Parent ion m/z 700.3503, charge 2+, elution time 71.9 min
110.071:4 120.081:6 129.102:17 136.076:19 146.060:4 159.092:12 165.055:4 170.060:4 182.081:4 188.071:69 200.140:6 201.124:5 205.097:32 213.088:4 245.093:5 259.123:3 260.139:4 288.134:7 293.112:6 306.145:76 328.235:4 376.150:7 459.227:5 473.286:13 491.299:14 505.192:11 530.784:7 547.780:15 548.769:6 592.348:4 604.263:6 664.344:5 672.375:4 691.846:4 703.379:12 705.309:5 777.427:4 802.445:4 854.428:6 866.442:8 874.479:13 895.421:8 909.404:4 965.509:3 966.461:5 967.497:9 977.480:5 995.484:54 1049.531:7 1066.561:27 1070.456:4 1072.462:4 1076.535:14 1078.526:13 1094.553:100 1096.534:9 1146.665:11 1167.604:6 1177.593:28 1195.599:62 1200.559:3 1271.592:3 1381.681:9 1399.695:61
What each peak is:
m/z 205.10: y1 +W
m/z 306.15: y2 +T
m/z 909.40: y7
m/z 1072.46: y8 +Y
m/z 1200.56: y9 +K
m/z 1271.59: y10 +A
m/z 200.14: b2 +KA
m/z 328.24: b3 +K
m/z 491.30: b4 +Y
m/z 703.38: b6 +PD
m/z 866.44: b7 +Y
m/z 995.48: b8 +E
m/z 1094.55: b9 +V
m/z 547.78: b9 2+
m/z 1195.60: b10 +T
m/z 288.13: y2-H2O
m/z 473.29: b4-H2O
m/z 977.48: b8-H2O
m/z 1076.54: b9-H2O
m/z 1177.59: b10-H2O
m/z 1066.56: a9
m/z 1167.60: a10
m/z 1399.70: precursor
m/z 201.12: internal VT
m/z 213.09: internal PD
m/z 293.11: internal YE
m/z 376.15: internal YPD
m/z 505.19: internal PDYE
m/z 604.26: internal PDYEV
m/z 705.31: internal PDYEVT
m/z 136.08: imm Y
m/z 159.09: imm W
Potential peptides:
1. KAKYPDYEVTW [99%]
Theoretical neutral mass: 1398.6820 Da | Precursor mass error: +2.9 ppm | Bonds covered: 9 of 10 | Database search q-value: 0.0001 | Protein: 14 kDa phosphohistidine phosphatase (PHPT1, Q9NRX4) | Location: 110-120 | Observed mass: 1398.686 Da | Order not shown by the fragments: P5-D6

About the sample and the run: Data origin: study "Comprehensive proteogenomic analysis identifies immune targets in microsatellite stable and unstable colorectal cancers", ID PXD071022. The analysed material came from Homo sapiens. The peptides were analyzed without enzymatic digestion. Mass spectrometer used: Orbitrap Ascend.